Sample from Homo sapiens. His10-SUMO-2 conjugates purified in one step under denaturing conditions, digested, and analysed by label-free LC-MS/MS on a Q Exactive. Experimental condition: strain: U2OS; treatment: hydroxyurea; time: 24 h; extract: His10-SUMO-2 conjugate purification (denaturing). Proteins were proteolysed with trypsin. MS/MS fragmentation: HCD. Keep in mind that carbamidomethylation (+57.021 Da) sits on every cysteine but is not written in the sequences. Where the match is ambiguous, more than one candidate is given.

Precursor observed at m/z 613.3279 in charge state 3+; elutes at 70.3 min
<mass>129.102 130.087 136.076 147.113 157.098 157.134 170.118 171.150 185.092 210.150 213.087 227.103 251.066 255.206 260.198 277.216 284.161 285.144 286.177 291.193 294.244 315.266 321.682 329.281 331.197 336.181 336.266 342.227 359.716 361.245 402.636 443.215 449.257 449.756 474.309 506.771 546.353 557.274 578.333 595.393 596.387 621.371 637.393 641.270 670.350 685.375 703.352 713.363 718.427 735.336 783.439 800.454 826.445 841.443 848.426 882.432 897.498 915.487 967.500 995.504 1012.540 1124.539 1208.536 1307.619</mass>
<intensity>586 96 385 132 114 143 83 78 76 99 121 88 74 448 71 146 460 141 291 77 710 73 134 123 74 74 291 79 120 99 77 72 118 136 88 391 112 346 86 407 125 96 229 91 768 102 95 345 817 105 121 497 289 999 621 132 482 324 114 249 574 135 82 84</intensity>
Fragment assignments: 129.102: a1; 130.087: y1-NH3; 136.076: imm(Y); 147.113: y1; 157.098: b1; 260.198: y2; 361.245: y3; 506.771: y8++; 557.274: internal PSRSE; 637.393: y5; 670.350: internal PSRSEL; 713.363: b6; 783.439: y6-NH3; 800.454: y6; 826.445: b7; 841.443: y14++; 915.487: y7; 995.504: y8-NH3; 1012.540: y8
Match: [+43.0058]-LPSRSELPDYYLTIK
Confidence: 0.99
PTMs: carbamylation on the N-terminus
Formula: C84H132N20O26
Monoisotopic mass: 1836.9622 Da
Precursor mass error: -0.2 ppm
Explained intensity: 45%
Bonds covered: 9 of 14
Taxon: Homo sapiens
Observed mass: 1836.962 Da